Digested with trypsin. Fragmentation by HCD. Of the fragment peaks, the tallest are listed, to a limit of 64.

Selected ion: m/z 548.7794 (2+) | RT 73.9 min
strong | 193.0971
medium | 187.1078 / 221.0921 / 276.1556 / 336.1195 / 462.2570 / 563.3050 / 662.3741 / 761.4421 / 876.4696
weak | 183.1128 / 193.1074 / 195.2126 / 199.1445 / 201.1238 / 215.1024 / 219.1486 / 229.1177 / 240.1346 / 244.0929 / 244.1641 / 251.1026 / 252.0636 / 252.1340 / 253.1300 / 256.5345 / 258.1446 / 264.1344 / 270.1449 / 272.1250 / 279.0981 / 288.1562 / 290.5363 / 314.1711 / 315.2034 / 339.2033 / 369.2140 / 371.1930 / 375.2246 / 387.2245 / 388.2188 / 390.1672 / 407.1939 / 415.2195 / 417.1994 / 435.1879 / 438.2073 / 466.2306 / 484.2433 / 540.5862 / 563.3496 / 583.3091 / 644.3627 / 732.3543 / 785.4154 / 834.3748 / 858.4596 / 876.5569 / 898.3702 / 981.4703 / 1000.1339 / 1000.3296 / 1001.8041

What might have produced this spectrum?
GYDVVTSVEK
P(correct): 0.99
Alternative assignments: none

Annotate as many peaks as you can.
276.16 is y2 | 375.22 is y3 | 462.26 is y4 | 563.31 is y5 | 662.37 is y6 | 761.44 is y7 | 876.47 is y8 | 221.09 is b2 | 336.12 is b3 | 435.19 is b4 | 258.14 is y2-H2O | 644.36 is y6-H2O | 858.46 is y8-H2O | 193.10 is a2 | 407.19 is a4 | 183.11 is int. VT-H2O | 187.11 is int. SV | 199.14 is int. VV | 201.12 is int. VT | 215.10 is int. DV | 229.12 is int. VE | 251.10 is int. YD-CO | 270.14 is int. VTS-H2O | 279.10 is int. YD | 288.16 is int. VTS | 314.17 is int. DVV | 387.22 is int. VVTS | 415.22 is int. DVVT | 417.20 is int. TSVE